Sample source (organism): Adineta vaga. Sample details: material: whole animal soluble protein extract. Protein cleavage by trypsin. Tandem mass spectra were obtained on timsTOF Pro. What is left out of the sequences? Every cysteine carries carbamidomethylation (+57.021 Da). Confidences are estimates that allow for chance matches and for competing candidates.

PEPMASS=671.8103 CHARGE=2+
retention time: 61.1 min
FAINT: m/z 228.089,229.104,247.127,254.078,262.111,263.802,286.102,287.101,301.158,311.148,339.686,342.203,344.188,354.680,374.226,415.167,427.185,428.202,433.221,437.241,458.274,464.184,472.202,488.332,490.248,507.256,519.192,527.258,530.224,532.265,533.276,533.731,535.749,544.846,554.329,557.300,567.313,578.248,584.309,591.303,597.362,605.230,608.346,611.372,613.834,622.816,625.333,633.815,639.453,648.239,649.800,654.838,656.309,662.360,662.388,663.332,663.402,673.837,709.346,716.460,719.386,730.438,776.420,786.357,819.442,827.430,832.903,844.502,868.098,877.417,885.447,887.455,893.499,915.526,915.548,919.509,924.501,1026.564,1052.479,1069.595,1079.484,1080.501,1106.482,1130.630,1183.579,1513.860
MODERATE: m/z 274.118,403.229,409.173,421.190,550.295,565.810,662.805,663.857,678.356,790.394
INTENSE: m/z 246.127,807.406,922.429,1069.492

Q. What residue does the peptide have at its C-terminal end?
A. Arginine, R.

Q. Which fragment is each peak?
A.
| m/z | ion |
|---|---|
| 403.229 | y3 +EVR |
| 550.295 | y4 +F |
| 678.356 | y5 +Q |
| 339.686 | y5++ |
| 807.406 | y6 +E |
| 922.429 | y7 +D |
| 1069.492 | y8 +F |
| 274.118 | b2 +CL |
| 421.190 | b3 +F |
| 533.276 | y4-NH3 |
| 1052.479 | y8-NH3 |
| 246.127 | a2 |
| 662.805 | precursor-H2O++ |

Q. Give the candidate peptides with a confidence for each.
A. CLFDEQFEVR
P(correct): 99%

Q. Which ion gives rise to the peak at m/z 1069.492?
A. The peak at m/z 1069.492 comes from y8, that is, the last 8 residues (FDEQFEVR), charge 1+.